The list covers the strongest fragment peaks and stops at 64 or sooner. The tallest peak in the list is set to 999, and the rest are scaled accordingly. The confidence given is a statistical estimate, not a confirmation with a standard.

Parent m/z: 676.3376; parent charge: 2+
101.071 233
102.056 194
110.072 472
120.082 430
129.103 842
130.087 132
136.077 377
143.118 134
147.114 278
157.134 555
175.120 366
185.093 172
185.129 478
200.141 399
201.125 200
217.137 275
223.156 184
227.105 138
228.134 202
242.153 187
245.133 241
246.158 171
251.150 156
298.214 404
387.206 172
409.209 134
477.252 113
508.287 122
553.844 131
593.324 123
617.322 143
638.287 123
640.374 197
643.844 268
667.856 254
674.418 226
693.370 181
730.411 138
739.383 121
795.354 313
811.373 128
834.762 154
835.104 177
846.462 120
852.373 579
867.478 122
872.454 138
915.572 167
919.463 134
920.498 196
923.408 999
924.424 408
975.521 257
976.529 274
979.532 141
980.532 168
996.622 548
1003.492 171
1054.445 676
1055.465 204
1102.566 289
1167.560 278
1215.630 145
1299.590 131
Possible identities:
- LAIMAGGEEADFK | near certain
PTMs: none
Chemical formula: C59H94N14O20S
Theoretical neutral mass: 1350.6490 Da
Precursor error: +8.6 ppm
Bond coverage: 7 of 12
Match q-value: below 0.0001
Protein: 2-hydroxy-3-oxopropionate reductase (DEACI_1128, A0A8S0Y2A9)
Residues: 139-151
Protein's organism: Acididesulfobacillus acetoxydans
Observed mass: 1350.661 Da
Residues whose order the peaks leave open: L1-A2, G7-A10, D11-F12
Identified fragments: 923.41 -> y9, 129.10 -> y1-H2O, 1054.45 -> y10, 852.37 -> y8, 157.13 -> a2, 185.13 -> b2, 120.08 -> F immonium, 298.21 -> b3, 795.35 -> y7, 147.11 -> y1, 102.06 -> E immonium, 387.21 -> internal AIMA, 409.21 -> y3, 130.09 -> y1-NH3

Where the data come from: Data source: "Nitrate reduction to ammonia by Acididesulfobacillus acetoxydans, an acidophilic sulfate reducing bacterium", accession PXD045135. The sample is from Acididesulfobacillus acetoxydans. Conditions of this sample: strain: DSM 29876; material: cells; medium: anoxic basal medium with glycerol and yeast extract; time: mid-exponential phase; treatment: nitrate as electron acceptor (20 mM nitrate). Digestion was done with trypsin. Instrument and fragmentation method: Orbitrap Exploris 480, HCD.